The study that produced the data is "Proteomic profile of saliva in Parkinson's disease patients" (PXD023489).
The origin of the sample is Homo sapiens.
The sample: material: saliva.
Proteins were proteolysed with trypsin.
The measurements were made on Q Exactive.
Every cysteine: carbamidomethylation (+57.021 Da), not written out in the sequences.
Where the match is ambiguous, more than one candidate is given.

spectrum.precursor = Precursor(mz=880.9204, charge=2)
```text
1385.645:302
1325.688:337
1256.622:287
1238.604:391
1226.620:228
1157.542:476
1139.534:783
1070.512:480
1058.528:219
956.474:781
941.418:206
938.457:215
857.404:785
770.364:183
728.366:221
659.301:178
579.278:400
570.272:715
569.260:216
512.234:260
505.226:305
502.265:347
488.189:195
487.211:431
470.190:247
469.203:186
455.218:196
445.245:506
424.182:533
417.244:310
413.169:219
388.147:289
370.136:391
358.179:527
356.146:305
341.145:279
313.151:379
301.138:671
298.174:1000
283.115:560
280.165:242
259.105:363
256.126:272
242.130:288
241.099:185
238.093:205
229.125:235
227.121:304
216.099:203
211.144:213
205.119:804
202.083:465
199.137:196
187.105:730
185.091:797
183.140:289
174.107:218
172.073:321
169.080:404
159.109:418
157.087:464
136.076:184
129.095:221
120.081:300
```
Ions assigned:
205.119 y2 +SV
505.226 y5 +EGN
185.091 b2 +SP
298.174 b3 +I
445.245 b4 +F
502.265 b5 +G
728.366 b7 +PE
857.404 b8 +E
956.474 b9 +V
1070.512 b10 +N
1157.542 b11 +S
1256.622 b12 +V
1385.645 b13 +E
187.105 y2-H2O
358.179 y4-H2O
487.211 y5-H2O
488.189 y5-NH3
280.165 b3-H2O
938.457 b9-H2O
1139.534 b11-H2O
1238.604 b12-H2O
172.073 int(GN)
202.083 int(NS)
211.144 int(PI)
259.105 int(GNS)
356.146 int(PEE)
388.147 int(EGNS)
413.169 int(GPEE)
569.260 int(PEEVN)
120.081 immonium F
Top hit: SPIFGPEEVNSVEGNSV
ID confidence: confident
Modified residues: none; Calculated mass: 1759.8265 Da; Precursor mass error: -0.1 ppm; Intensity explained: 56%; Backbone bonds with an ion: 12 of 16; Source protein: Polymeric immunoglobulin receptor (PIGR, P01833); Taxon: Homo sapiens; Neutral mass: 1759.826 Da; Peptide ends: one end was not made by the enzyme; Order not shown by the fragments: S1-P2, P6-E7, G14-N15, S16-V17